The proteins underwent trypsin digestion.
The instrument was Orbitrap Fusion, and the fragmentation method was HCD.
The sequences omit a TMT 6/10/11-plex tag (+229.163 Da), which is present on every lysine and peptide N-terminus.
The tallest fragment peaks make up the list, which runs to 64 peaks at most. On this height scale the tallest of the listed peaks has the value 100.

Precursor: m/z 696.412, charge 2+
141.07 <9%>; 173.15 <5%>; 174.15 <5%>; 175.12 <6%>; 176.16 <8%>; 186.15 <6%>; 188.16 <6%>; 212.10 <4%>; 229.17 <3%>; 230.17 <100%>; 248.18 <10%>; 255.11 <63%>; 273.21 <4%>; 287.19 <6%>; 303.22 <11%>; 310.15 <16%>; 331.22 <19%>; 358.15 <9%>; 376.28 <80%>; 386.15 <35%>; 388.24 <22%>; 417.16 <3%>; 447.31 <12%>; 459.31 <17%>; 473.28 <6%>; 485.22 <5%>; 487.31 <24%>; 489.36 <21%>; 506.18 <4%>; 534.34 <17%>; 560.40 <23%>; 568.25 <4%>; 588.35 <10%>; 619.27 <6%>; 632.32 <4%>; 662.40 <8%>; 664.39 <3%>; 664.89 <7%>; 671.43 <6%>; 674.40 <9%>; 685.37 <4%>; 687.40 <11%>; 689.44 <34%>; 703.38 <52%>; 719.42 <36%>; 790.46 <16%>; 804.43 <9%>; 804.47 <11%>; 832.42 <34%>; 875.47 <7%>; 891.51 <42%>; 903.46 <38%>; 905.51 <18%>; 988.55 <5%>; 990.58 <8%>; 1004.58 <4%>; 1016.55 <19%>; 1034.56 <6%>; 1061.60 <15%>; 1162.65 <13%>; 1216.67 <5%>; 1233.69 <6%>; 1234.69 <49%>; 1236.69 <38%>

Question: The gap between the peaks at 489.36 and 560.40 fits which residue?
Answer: For a gap of 71.04, the match is alanine (A), with residue mass 71.04.

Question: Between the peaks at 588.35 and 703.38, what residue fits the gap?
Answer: That is a gap of 115.03, so it matches aspartate (D) (residue mass 115.03).

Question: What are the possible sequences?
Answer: TGVTDEAIK (confident, 99%)

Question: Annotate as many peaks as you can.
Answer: tag ion at 230.17, a1 at 303.22, b1 at 331.22, y1 at 376.28, b2 at 388.24, internal TDEA at 417.16, a3 at 459.31, b3 at 487.31, y2 at 489.36, y3 at 560.40, b4 at 588.35, y4-H2O at 671.43, b5-H2O at 685.37, parent-H2O²⁺ at 687.40, y4 at 689.44, b5 at 703.38, a6 at 804.43, y5 at 804.47, b6 at 832.42, a7 at 875.47, b7 at 903.46, y6 at 905.51, a8 at 988.55, y7 at 1004.58, b8 at 1016.55, y8 at 1061.60

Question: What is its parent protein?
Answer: Pheromone-binding protein-related protein 6 (Obp83b, Q23970), residues 45 to 53 (other genes whose proteins hold it: 2).

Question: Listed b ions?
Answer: b1, b2, b3, b4, b5, b6, b7 and b8.